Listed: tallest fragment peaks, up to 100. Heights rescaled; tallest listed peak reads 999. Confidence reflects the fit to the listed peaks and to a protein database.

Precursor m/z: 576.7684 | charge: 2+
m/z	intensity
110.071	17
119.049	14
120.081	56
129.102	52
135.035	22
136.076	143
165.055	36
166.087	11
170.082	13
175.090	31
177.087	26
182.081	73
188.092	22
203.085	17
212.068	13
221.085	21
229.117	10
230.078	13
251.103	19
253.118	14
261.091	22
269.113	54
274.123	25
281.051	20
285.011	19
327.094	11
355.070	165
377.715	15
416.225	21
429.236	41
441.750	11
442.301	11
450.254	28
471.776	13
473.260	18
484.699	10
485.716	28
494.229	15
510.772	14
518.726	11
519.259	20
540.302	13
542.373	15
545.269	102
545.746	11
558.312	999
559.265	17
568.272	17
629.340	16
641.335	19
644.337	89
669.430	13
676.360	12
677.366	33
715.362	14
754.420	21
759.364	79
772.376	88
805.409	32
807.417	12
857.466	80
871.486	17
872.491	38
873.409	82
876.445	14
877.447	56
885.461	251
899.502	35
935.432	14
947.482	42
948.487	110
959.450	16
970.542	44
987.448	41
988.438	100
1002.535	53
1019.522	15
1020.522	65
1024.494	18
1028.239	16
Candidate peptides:
1. RSATEVDNNF	0.90
Modifications: none; Calculated monoisotopic mass: 1151.5207 Da; Bonds covered: 6 of 9; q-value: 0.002; From protein: Pre-mRNA 3'-end-processing factor FIP1 (FIP1L1, Q6UN15); Protein positions: 344-353; Taxon: Homo sapiens; Order not fixed by the main ion series: R1-T4
Peaks accounted for: 545.269 b5, 644.337 b6, 873.409 b8, 759.364 b7, 120.081 Imm-F, 987.448 b9, 485.716 b9-NH3(2+), 416.225 b4, 959.450 a9, 494.229 b9(2+), 166.087 y1

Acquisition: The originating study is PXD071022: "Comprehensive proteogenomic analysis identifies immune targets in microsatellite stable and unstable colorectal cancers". Source organism: Homo sapiens. Conditions of this sample: material: primary tumor tissue (colon); clinical group: colorectal adenocarcinoma; extract: HLA class I peptides (W6/32 immunoprecipitation). The workflow contained no protease digestion step. The experiment used Orbitrap Ascend as its mass spectrometer.